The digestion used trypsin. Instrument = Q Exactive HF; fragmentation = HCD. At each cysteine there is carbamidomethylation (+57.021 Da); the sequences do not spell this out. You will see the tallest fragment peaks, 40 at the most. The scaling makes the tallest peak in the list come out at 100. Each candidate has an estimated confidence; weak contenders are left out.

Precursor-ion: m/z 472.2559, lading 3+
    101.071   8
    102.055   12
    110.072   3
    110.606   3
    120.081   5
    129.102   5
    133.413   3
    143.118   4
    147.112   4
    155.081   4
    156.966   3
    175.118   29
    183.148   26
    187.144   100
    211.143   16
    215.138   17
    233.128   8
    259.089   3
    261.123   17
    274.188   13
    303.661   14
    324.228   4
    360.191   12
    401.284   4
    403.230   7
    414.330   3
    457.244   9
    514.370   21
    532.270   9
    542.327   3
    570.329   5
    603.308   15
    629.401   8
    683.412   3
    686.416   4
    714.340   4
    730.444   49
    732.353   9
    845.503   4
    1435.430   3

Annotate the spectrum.
175.118 (y1) | 274.188 (y2) | 403.230 (y3) | 532.270 (y4) | 603.308 (y5) | 732.353 (y6) | 261.123 (b2) | 360.191 (b3) | 457.244 (b4) | 570.329 (b5) | 683.412 (b6) | 714.340 (y6-H2O) | 233.128 (a2) | 324.228 (int. PLL) | 102.055 (Imm-E)

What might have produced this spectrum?
PYVPLLEAEEVR - secure

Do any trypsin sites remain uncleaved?
Count: 0.

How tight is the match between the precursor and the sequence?
The mass error is -3.2 ppm, as the calculated m/z is 472.2574.

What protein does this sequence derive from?
ATP-dependent RNA helicase DHX30 (DHX30, Q7L2E3, Homo sapiens), residues 401 to 412.

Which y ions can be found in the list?
y1, y2, y3, y4, y5 and y6.